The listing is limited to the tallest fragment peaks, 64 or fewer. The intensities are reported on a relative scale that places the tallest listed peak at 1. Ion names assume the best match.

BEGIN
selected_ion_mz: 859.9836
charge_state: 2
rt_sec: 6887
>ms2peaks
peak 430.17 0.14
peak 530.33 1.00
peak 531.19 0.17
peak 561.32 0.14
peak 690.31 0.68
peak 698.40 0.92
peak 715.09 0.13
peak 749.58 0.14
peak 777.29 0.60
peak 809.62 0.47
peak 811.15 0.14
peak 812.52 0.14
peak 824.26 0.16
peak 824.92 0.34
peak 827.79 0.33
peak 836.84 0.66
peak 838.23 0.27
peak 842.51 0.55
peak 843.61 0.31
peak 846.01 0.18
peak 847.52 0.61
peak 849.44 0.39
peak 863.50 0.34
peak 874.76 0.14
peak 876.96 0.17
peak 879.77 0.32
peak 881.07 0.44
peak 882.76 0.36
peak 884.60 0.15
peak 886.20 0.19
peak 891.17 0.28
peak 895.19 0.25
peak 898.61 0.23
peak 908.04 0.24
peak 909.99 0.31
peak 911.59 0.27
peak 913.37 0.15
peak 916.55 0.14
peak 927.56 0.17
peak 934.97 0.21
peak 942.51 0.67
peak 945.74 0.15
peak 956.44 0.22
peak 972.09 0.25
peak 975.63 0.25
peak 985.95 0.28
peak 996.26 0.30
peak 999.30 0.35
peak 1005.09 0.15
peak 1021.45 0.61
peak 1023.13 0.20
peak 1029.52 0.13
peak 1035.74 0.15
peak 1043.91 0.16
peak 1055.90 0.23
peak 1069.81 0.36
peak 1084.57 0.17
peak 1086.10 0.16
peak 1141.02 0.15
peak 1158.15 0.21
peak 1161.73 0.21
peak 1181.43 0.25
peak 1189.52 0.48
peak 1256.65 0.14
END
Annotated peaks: 530.33 = y3 +PGK(+229.16), 698.40 = y5 +PA, 942.51 = y7 +PF, 1029.52 = y8 +S, 430.17 = b2 +(+229.16)-SL, 561.32 = b3 +M, 690.31 = b4 +E, 777.29 = b5 +S, 1021.45 = b7 +PF, 1189.52 = b9 +PA, 531.19 = y3 M+1
Proposed peptide: (+229.16)-SLMESPFPAPGK(+229.16)
Reliability: confident, 99%
Formula: C73[13C]8H129N15[15N]2O21S
Theoretical neutral mass: 1717.9479 Da
Share of listed intensity explained: 29%
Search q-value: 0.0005
Protein match: DENN domain-containing protein 2B (DENND2B, P78524)
Protein's organism: Homo sapiens
Order not fixed by the main ion series: S1-L2, P6-F7, P8-A9, P10-K12

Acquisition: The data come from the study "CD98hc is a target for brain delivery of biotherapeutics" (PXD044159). Sample organism: Homo sapiens. The protein sample was treated with trypsin for digestion. These are CID spectra acquired on Orbitrap Fusion. Fragments were measured at unit resolution, so match them within 0.5 m/z.